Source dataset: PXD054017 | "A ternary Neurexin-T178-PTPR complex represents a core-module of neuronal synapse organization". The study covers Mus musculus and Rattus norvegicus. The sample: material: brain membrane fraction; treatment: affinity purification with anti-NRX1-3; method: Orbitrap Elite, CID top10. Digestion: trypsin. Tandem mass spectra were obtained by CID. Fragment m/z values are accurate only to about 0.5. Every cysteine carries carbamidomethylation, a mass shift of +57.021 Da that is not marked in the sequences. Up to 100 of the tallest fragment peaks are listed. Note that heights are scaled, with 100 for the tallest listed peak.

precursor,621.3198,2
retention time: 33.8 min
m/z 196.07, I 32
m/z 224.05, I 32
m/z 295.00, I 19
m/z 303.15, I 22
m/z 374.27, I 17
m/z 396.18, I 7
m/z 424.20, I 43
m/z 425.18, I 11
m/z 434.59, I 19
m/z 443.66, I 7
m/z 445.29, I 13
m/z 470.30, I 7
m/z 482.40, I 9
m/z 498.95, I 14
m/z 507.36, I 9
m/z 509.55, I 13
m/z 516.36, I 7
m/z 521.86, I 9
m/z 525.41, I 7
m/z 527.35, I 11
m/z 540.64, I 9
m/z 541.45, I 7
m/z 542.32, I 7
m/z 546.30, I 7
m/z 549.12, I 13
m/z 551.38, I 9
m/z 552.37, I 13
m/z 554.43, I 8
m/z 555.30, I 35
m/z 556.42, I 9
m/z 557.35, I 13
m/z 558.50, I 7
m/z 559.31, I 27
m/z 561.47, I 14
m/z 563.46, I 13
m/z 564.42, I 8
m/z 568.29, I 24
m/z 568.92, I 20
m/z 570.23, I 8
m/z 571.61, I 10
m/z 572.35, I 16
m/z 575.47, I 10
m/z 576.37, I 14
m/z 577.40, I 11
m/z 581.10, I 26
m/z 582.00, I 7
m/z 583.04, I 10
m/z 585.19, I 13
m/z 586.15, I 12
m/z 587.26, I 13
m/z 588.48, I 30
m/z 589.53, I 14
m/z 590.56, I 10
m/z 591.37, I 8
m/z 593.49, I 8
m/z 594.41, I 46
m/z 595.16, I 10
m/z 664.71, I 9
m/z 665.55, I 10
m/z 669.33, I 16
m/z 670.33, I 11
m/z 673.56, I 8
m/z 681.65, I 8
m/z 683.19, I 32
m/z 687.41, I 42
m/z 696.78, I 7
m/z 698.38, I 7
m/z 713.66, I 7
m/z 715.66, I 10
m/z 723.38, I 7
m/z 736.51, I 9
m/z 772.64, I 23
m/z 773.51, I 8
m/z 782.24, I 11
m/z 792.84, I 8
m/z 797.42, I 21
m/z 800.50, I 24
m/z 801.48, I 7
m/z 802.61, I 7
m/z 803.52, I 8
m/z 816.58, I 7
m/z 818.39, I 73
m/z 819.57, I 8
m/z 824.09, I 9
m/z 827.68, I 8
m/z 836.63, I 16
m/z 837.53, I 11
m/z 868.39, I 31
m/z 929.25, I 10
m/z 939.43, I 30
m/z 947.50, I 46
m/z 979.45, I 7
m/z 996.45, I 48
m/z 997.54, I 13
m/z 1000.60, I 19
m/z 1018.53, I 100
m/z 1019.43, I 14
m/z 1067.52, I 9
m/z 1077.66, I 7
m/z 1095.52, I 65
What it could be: no confident match